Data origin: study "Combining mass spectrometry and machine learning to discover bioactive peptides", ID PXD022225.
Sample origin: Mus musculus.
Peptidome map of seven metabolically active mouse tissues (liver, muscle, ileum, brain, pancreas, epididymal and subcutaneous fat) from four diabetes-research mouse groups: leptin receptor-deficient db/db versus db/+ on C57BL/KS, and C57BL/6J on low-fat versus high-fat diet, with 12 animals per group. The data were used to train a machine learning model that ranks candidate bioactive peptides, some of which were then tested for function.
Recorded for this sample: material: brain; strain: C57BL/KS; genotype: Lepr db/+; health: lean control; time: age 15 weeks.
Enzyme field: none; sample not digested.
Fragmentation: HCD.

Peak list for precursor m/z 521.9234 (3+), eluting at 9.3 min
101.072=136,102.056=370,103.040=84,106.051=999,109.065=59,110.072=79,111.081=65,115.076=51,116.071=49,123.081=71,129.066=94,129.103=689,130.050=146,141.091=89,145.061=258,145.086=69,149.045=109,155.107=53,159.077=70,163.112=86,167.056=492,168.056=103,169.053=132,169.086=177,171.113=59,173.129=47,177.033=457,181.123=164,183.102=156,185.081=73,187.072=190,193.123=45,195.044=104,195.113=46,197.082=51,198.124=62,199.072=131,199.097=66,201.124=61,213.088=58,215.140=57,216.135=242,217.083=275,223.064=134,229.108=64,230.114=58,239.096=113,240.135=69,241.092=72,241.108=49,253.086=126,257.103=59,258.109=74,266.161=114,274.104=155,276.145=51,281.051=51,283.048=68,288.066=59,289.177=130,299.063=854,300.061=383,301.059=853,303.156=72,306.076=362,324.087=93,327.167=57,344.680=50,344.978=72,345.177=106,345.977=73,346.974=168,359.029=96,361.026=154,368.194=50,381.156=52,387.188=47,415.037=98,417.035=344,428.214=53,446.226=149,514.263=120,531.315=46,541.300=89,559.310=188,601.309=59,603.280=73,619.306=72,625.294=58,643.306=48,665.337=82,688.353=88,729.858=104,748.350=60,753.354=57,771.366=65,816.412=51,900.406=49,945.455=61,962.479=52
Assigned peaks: {"Imm-Q": 101.072, "Imm-E": 102.056, "y1": 106.051, "b2-H2O": 198.124, "b2": 216.135, "y2-H2O": 217.083, "int. AGE": 258.109, "y3-H2O": 274.104, "b3-H2O": 327.167, "b6++": 344.680, "b3": 345.177, "b4-H2O": 428.214, "b4": 446.226, "int. QEKQ": 514.263, "a5": 531.315, "b5-H2O": 541.300, "b5": 559.310, "b10++": 601.309, "y6": 619.306, "b12++": 665.337, "b6": 688.353, "b13++": 729.858, "y7": 748.350, "b7": 816.412, "b8": 945.455}
Candidates, best first:
1. SKETIEQEKQAGES [very strong, 99%]
Mods: none; Calculated monoisotopic mass: 1562.7424 Da; Backbone bonds with an ion: 10 of 13; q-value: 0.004; Protein match: Thymosin beta-4 (Tmsb4x, P20065); Protein positions: 37-50; Taxon: Mus musculus; Observed mass: 1562.748 Da; Stretches of unproven order: S1-K2, K9-Q10, A11-G12